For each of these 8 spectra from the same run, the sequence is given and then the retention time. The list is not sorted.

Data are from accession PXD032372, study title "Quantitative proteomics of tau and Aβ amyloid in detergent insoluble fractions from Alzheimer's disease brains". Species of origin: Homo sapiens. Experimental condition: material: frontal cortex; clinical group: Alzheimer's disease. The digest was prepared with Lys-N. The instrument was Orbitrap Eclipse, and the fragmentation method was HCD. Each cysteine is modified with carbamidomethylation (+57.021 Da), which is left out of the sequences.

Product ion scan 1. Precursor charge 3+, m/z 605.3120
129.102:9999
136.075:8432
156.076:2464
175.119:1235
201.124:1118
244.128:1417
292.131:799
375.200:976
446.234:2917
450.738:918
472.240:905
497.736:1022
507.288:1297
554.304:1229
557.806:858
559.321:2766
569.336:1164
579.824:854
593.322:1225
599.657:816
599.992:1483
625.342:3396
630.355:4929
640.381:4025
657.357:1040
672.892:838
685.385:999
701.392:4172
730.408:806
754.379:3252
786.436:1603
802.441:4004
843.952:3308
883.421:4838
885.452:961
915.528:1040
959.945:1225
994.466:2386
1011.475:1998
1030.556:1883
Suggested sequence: KQQLAAYQEEAERLH
ID confidence: confident
Peak annotations:
129.102:9999 "?"
136.075:8432 "Imm-Y"
156.076:2464 "y1"
175.119:1235 "?"
201.124:1118 "?"
244.128:1417 "?"
292.131:799 "?"
375.200:976 "?"
446.234:2917 "?"
450.738:918 "?"
472.240:905 "?"
497.736:1022 "y8-NH3++"
507.288:1297 "?"
554.304:1229 "y4"
557.806:858 "?"
559.321:2766 "?"
569.336:1164 "b5"
579.824:854 "?"
593.322:1225 "?"
599.657:816 "?"
599.992:1483 "?"
625.342:3396 "y5"
630.355:4929 "?"
640.381:4025 "b6"
657.357:1040 "?"
672.892:838 "?"
685.385:999 "?"
701.392:4172 "?"
730.408:806 "?"
754.379:3252 "y6"
786.436:1603 "?"
802.441:4004 "?"
843.952:3308 "?"
883.421:4838 "y7"
885.452:961 "?"
915.528:1040 "?"
959.945:1225 "?"
994.466:2386 "y8-NH3"
1011.475:1998 "y8"
1030.556:1883 "?"
Further peaks fit a co-eluting peptide: KDIDGKKDITAALAAER, 3+, precursor 605.67. Ions: y1 175.119, b2 244.128, y4 446.234, b4 472.240, y5 559.321, y6 630.355, b6 657.357, y7 701.392, y8 802.441
tR = 41.7 min

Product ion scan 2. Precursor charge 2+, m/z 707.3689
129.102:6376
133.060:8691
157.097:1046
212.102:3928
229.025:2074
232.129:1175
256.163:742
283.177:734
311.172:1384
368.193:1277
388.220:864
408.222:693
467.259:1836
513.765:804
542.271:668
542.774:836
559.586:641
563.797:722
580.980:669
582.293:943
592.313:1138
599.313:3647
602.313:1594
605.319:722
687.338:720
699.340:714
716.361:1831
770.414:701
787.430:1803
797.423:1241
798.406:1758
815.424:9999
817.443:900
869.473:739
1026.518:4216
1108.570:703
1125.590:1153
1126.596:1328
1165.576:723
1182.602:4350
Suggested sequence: KSGSLENVPNVGVN
ID confidence: confident
Peak annotations:
129.102:6376 "int(VG-CO)"
133.060:8691 "y1"
157.097:1046 "int(VG)"
212.102:3928 "int(PN)"
229.025:2074 "?"
232.129:1175 "y2"
256.163:742 "int(VGV)"
283.177:734 "?"
311.172:1384 "int(NVP)"
368.193:1277 "int(PNVG)"
388.220:864 "y4"
408.222:693 "?"
467.259:1836 "int(PNVGV)"
513.765:804 "b10++"
542.271:668 "?"
542.774:836 "?"
559.586:641 "?"
563.797:722 "?"
580.980:669 "?"
582.293:943 "y6-NH3"
592.313:1138 "?"
599.313:3647 "y6"
602.313:1594 "b6"
605.319:722 "?"
687.338:720 "?"
699.340:714 "?"
716.361:1831 "b7"
770.414:701 "?"
787.430:1803 "a8"
797.423:1241 "b8-H2O"
798.406:1758 "b8-NH3"
815.424:9999 "b8"
817.443:900 "?"
869.473:739 "?"
1026.518:4216 "b10"
1108.570:703 "b11-NH3"
1125.590:1153 "b11"
1126.596:1328 "b11 isotope"
1165.576:723 "b12-NH3"
1182.602:4350 "b12"
tR = 52.4 min

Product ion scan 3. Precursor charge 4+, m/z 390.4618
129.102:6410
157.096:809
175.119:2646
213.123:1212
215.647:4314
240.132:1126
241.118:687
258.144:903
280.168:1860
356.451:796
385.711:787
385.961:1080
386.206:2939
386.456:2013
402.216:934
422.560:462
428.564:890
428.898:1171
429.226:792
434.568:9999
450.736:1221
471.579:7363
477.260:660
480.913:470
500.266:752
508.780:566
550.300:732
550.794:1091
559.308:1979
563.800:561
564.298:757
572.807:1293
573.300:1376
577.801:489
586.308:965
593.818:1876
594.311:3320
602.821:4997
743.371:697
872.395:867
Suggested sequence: KEPSTVSRDEVRR
ID confidence: confident
Peak annotations:
129.102:6410 "?"
157.096:809 "?"
175.119:2646 "y1"
213.123:1212 "?"
215.647:4314 "y3++"
240.132:1126 "b2-H2O"
241.118:687 "b2-NH3"
258.144:903 "b2"
280.168:1860 "y4++"
356.451:796 "?"
385.711:787 "?"
385.961:1080 "precursor-H2O++++"
386.206:2939 "precursor-NH3++++"
386.456:2013 "precursor-NH3++++ isotope"
402.216:934 "y10+++"
422.560:462 "?"
428.564:890 "?"
428.898:1171 "?"
429.226:792 "?"
434.568:9999 "y11+++"
450.736:1221 "y7-NH3++"
471.579:7363 "?"
477.260:660 "?"
480.913:470 "?"
500.266:752 "y8-NH3++"
508.780:566 "y8++"
550.300:732 "y9-H2O++"
550.794:1091 "y9-NH3++"
559.308:1979 "y9++"
563.800:561 "?"
564.298:757 "?"
572.807:1293 "?"
573.300:1376 "?"
577.801:489 "?"
586.308:965 "?"
593.818:1876 "y10-H2O++"
594.311:3320 "y10-NH3++"
602.821:4997 "y10++"
743.371:697 "?"
872.395:867 "?"
tR = 17.9 min

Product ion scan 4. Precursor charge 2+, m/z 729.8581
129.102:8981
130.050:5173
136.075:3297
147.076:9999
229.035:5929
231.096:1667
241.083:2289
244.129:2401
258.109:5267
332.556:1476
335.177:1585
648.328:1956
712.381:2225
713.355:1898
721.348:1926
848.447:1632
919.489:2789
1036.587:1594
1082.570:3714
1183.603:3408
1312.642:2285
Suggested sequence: KFEDKTVAYTEQ
ID confidence: confident
Peak annotations:
129.102:8981 "?"
130.050:5173 "y1-NH3"
136.075:3297 "Imm-Y"
147.076:9999 "y1"
229.035:5929 "?"
231.096:1667 "int(TE)"
241.083:2289 "?"
244.129:2401 "int(DK)"
258.109:5267 "y2-H2O"
332.556:1476 "?"
335.177:1585 "?"
648.328:1956 "b5"
712.381:2225 "?"
713.355:1898 "?"
721.348:1926 "precursor-NH3++"
848.447:1632 "b7"
919.489:2789 "b8"
1036.587:1594 "?"
1082.570:3714 "b9"
1183.603:3408 "b10"
1312.642:2285 "b11"
tR = 33.7 min

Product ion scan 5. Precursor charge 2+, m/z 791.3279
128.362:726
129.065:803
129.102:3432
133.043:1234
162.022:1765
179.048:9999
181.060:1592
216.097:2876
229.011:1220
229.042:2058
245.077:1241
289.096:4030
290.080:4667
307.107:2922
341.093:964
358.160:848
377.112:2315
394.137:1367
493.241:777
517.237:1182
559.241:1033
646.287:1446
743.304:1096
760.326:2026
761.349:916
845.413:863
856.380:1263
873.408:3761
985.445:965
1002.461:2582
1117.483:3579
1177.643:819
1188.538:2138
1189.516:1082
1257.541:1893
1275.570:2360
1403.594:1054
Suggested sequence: KCLDENLEDASQC
ID confidence: confident
Peak annotations:
128.362:726 "?"
129.065:803 "?"
129.102:3432 "?"
133.043:1234 "Imm-C(cam)"
162.022:1765 "?"
179.048:9999 "y1"
181.060:1592 "?"
216.097:2876 "int(SQ)"
229.011:1220 "?"
229.042:2058 "?"
245.077:1241 "int(DE)"
289.096:4030 "y2-H2O"
290.080:4667 "y2-NH3"
307.107:2922 "y2"
341.093:964 "?"
358.160:848 "int(LDE)"
377.112:2315 "y3-NH3"
394.137:1367 "y3"
493.241:777 "?"
517.237:1182 "b4"
559.241:1033 "b9++"
646.287:1446 "b5"
743.304:1096 "b6-NH3"
760.326:2026 "b6"
761.349:916 "?"
845.413:863 "a7"
856.380:1263 "b7-NH3"
873.408:3761 "b7"
985.445:965 "b8-NH3"
1002.461:2582 "b8"
1117.483:3579 "b9"
1177.643:819 "?"
1188.538:2138 "b10"
1189.516:1082 "?"
1257.541:1893 "b11-H2O"
1275.570:2360 "b11"
1403.594:1054 "b12"
tR = 43.8 min

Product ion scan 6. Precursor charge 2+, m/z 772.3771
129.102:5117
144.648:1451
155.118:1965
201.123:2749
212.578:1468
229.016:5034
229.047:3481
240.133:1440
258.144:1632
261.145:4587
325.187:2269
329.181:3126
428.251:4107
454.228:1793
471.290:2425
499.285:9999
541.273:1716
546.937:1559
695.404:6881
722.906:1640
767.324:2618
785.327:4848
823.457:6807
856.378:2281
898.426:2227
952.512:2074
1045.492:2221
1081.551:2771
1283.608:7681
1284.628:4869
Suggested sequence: KEAVAPVQEESDLE
ID confidence: confident
Peak annotations:
129.102:5117 "?"
144.648:1451 "?"
155.118:1965 "?"
201.123:2749 "?"
212.578:1468 "?"
229.016:5034 "?"
229.047:3481 "?"
240.133:1440 "b2-H2O"
258.144:1632 "b2"
261.145:4587 "y2"
325.187:2269 "int(PVQ)"
329.181:3126 "b3"
428.251:4107 "b4"
454.228:1793 "int(PVQE)"
471.290:2425 "a5"
499.285:9999 "b5"
541.273:1716 "b10++"
546.937:1559 "?"
695.404:6881 "b7"
722.906:1640 "?"
767.324:2618 "?"
785.327:4848 "?"
823.457:6807 "b8"
856.378:2281 "?"
898.426:2227 "?"
952.512:2074 "b9"
1045.492:2221 "?"
1081.551:2771 "b10"
1283.608:7681 "b12"
1284.628:4869 "?"
tR = 47.7 min

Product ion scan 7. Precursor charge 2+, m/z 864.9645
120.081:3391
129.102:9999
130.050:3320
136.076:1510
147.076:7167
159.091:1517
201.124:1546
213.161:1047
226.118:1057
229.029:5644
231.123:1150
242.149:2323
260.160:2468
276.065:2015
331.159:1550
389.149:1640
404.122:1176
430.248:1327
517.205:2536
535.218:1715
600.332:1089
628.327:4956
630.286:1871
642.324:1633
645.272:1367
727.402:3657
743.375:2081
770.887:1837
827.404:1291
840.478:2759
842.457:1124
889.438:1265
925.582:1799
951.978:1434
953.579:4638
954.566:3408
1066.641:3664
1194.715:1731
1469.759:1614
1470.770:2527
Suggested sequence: KSDPSIVLLLQCDIQ
ID confidence: confident
Peak annotations:
120.081:3391 "?"
129.102:9999 "?"
130.050:3320 "y1-NH3"
136.076:1510 "?"
147.076:7167 "y1"
159.091:1517 "?"
201.124:1546 "int(SI)"
213.161:1047 "int(IV)"
226.118:1057 "?"
229.029:5644 "?"
231.123:1150 "?"
242.149:2323 "y2-H2O"
260.160:2468 "y2"
276.065:2015 "int(CD)"
331.159:1550 "b3"
389.149:1640 "int(CDI)"
404.122:1176 "int(QCD)"
430.248:1327 "?"
517.205:2536 "y4-H2O"
535.218:1715 "y4"
600.332:1089 "a6"
628.327:4956 "b6"
630.286:1871 "?"
642.324:1633 "?"
645.272:1367 "y5-H2O"
727.402:3657 "b7"
743.375:2081 "?"
770.887:1837 "?"
827.404:1291 "?"
840.478:2759 "b8"
842.457:1124 "?"
889.438:1265 "y7"
925.582:1799 "?"
951.978:1434 "?"
953.579:4638 "b9"
954.566:3408 "?"
1066.641:3664 "b10"
1194.715:1731 "b11"
1469.759:1614 "b13"
1470.770:2527 "b13 isotope"
tR = 100.1 min

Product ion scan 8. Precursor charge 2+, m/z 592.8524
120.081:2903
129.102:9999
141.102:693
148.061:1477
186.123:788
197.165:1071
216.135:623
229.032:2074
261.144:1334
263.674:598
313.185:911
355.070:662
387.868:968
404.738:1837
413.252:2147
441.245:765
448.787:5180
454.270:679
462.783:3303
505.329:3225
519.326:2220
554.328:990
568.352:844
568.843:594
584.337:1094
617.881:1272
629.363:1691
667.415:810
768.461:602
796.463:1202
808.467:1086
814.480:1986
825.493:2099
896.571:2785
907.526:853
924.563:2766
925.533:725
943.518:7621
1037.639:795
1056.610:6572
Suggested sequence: KLEARLNVLE
ID confidence: confident
Peak annotations:
120.081:2903 "?"
129.102:9999 "?"
141.102:693 "?"
148.061:1477 "y1"
186.123:788 "?"
197.165:1071 "?"
216.135:623 "?"
229.032:2074 "?"
261.144:1334 "y2"
263.674:598 "?"
313.185:911 "?"
355.070:662 "?"
387.868:968 "?"
404.738:1837 "b7-NH3++"
413.252:2147 "b7++"
441.245:765 "?"
448.787:5180 "?"
454.270:679 "b8-NH3++"
462.783:3303 "b8++"
505.329:3225 "?"
519.326:2220 "b9++"
554.328:990 "?"
568.352:844 "?"
568.843:594 "?"
584.337:1094 "precursor-NH3++"
617.881:1272 "?"
629.363:1691 "?"
667.415:810 "?"
768.461:602 "?"
796.463:1202 "y7-H2O"
808.467:1086 "b7-NH3"
814.480:1986 "y7"
825.493:2099 "b7"
896.571:2785 "a8"
907.526:853 "b8-NH3"
924.563:2766 "b8"
925.533:725 "?"
943.518:7621 "y8"
1037.639:795 "b9"
1056.610:6572 "y9"
tR = 52.0 min